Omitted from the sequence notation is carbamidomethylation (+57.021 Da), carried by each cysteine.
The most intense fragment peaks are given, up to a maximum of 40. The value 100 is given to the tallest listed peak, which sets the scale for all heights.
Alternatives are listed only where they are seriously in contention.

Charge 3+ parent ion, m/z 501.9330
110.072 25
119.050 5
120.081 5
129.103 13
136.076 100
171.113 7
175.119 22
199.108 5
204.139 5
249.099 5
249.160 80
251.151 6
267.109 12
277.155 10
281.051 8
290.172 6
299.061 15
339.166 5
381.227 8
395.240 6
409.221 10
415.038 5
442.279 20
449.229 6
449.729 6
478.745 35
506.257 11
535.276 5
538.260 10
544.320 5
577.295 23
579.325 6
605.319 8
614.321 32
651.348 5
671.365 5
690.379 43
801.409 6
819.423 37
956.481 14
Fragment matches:
* 110.072 = immonium H
* 136.076 = immonium Y
* 175.119 = y1
* 249.099 = int. HE-18
* 249.160 = a2
* 251.151 = int. LH
* 267.109 = int. HE
* 277.155 = b2
* 409.221 = int. ASLH
* 478.745 = y8(2+)
* 506.257 = y4
* 577.295 = y5
* 605.319 = y11-18(2+)
* 614.321 = y11(2+)
* 690.379 = y6
* 801.409 = y7-18
* 819.423 = y7
* 956.481 = y8
Best match: YIASLHELATTER
How sure: 99%
Chemical formula: C66H106N18O22; Monoisotopic mass: 1502.7729 Da; Error: +2.8 ppm; Intensity explained: 75%; Backbone bonds with an ion: 7 of 12; Source protein: Alsin (ALS2, Q96Q42); Location: 691-703; Precursor neutral mass: 1502.777 Da

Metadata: The sample originates from Homo sapiens. Note that fragmentation was by HCD.